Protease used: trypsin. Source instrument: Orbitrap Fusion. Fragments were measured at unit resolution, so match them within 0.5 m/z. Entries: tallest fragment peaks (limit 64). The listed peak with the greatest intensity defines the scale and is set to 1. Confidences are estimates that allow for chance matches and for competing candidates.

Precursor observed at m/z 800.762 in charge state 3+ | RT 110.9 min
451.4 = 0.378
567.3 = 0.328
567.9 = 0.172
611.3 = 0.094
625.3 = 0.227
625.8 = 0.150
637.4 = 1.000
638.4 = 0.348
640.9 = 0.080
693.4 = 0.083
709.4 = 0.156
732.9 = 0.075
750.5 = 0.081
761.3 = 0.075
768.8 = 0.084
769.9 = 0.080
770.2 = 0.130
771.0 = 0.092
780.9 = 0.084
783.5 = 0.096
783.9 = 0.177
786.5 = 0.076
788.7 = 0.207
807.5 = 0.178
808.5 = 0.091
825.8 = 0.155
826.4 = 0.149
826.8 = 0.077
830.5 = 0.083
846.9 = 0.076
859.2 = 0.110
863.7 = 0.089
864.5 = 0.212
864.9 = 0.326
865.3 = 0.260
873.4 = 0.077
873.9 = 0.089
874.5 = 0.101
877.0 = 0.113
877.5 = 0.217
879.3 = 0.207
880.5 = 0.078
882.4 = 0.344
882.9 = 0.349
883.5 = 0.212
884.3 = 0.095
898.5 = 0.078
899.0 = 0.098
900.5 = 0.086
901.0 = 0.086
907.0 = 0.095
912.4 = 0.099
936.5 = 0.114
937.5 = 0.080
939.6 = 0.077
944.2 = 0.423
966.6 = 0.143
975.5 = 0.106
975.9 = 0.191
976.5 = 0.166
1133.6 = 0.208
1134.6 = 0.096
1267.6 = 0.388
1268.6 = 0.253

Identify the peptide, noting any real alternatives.
[TMTpro]-SWDWGPSFPTQGIWK[TMTpro] - 0.99

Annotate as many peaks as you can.
* 451.4 = y1
* 637.4 = y2
* 750.5 = y3
* 807.5 = y4
* 1133.6 = y7
* 567.3 = y7²⁺
* 640.9 = y8²⁺
* 732.9 = y10²⁺
* 761.3 = y11²⁺
* 912.4 = y13²⁺
* 693.4 = b3
* 879.3 = b4
* 936.5 = b5
* 1267.6 = b8
* 825.8 = b12²⁺
* 882.9 = b13²⁺
* 975.9 = b14²⁺
* 625.3 = b8-H2O²⁺
* 873.4 = b13-H2O²⁺
* 966.6 = b14-H2O²⁺
* 638.4 = y2 M+1
* 808.5 = y4 M+1
* 880.5 = b4 M+1
* 937.5 = b5 M+1
* 1134.6 = y7 M+1
* 1268.6 = b8 M+1

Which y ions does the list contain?
y1, y2, y3, y4, y7, y8, y10, y11 and y13.